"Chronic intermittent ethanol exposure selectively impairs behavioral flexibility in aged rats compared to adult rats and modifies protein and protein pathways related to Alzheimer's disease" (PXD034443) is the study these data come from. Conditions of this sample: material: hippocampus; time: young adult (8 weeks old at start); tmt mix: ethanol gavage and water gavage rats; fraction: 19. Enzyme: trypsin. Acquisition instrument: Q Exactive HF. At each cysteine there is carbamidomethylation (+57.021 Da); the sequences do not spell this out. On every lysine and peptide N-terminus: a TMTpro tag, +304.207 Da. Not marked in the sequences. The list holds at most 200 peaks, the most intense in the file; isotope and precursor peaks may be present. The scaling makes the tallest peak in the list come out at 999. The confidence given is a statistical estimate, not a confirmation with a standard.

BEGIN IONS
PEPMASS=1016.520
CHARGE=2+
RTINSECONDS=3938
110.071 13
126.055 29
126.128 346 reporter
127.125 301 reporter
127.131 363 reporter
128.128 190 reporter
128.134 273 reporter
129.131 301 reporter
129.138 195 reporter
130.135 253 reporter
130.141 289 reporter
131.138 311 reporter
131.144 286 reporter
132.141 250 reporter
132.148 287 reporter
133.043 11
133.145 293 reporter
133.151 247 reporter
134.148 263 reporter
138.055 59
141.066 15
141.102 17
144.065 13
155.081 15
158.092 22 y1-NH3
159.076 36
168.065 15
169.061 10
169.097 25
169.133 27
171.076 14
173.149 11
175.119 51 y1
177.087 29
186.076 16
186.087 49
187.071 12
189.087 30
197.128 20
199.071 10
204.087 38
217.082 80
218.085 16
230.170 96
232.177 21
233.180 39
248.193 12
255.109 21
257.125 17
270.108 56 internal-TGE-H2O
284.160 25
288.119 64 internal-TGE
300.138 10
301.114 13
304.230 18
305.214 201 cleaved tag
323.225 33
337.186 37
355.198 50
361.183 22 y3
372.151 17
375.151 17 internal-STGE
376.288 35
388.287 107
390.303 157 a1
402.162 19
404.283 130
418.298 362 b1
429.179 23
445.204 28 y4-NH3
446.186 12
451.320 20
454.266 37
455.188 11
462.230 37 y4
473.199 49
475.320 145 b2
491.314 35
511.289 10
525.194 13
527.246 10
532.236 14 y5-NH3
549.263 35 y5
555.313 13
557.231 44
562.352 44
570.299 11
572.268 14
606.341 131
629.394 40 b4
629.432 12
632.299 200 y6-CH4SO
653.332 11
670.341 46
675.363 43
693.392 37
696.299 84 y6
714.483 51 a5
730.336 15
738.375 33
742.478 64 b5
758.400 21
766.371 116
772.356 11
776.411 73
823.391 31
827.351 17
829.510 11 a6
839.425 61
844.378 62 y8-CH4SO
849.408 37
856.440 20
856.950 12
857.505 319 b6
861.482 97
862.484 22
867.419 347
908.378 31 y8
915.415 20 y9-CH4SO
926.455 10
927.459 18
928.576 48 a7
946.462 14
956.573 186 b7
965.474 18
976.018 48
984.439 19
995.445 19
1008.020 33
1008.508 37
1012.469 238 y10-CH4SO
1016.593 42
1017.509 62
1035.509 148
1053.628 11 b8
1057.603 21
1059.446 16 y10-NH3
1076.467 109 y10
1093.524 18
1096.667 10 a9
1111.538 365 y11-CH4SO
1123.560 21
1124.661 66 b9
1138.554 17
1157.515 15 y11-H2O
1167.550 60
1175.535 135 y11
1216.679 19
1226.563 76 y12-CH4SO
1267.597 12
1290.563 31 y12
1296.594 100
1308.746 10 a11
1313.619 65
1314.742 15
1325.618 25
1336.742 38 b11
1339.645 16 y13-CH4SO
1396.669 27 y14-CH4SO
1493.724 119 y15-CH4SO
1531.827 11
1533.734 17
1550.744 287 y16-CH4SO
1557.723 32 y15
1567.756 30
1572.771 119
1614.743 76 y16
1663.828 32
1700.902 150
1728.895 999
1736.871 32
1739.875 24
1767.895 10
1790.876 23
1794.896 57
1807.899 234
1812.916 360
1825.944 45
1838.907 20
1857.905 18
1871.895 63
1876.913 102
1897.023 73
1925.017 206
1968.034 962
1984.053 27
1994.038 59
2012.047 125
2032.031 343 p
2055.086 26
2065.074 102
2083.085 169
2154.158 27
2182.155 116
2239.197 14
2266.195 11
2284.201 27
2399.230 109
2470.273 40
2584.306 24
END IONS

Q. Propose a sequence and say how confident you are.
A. {"IGPGIDVPAPDM[Oxidation]STGER": "confident, 99%"}

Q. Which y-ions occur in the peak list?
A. y1, y3, y4, y5, y6, y8, y10, y11, y12, y15 and y16.